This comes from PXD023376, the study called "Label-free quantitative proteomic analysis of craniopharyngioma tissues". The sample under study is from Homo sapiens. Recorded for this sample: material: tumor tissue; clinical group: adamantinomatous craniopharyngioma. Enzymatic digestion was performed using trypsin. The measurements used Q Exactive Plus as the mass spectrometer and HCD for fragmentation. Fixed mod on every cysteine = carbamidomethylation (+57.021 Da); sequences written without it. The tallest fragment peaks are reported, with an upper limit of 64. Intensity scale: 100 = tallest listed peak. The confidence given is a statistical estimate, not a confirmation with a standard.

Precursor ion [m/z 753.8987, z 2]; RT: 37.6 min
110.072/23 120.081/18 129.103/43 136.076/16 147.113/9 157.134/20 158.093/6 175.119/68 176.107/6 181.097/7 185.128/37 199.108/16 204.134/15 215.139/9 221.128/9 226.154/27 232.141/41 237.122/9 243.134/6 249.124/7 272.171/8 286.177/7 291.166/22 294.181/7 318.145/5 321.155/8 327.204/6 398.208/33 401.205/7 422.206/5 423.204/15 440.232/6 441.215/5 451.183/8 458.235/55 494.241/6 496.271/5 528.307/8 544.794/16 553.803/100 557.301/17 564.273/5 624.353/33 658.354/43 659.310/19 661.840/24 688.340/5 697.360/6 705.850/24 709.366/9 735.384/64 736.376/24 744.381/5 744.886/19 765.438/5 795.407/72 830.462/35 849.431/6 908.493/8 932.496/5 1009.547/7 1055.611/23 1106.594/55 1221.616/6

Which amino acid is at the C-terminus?
It is arginine (R).

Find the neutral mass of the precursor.
Evaluating 2 × (m/z − 1.00728) gives 1505.783 Da.

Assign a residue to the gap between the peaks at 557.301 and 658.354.
With a residue mass of 101.048, threonine (T) matches the gap of 101.053.

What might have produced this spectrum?
IATDPTIHTVPEGR (confident)

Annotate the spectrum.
{"175.12": "y1", "232.14": "y2", "458.24": "y4", "557.30": "y5", "658.35": "y6", "795.41": "y7", "398.21": "y7^2", "908.49": "y8", "1009.55": "y9", "1106.59": "y10", "553.80": "y10^2", "1221.62": "y11", "661.84": "y12^2", "697.36": "y13^2", "185.13": "b2", "286.18": "b3", "401.21": "b4", "849.43": "b8", "158.09": "y1-NH3", "440.23": "y4-H2O", "441.22": "y4-NH3", "496.27": "y9-H2O^2", "544.79": "y10-H2O^2", "688.34": "y13-H2O^2", "932.50": "b9-H2O", "157.13": "a2", "744.89": "parent-H2O^2", "181.10": "internal PT-H2O", "199.11": "internal PT", "215.14": "internal TI", "110.07": "immonium H"}

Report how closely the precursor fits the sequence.
The computed m/z is 753.8992; the error is therefore -0.6 ppm.

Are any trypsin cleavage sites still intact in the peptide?
Count: 0.

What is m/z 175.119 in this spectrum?
The m/z 175.119 peak is y1, meaning the last residue (R), charge 1+.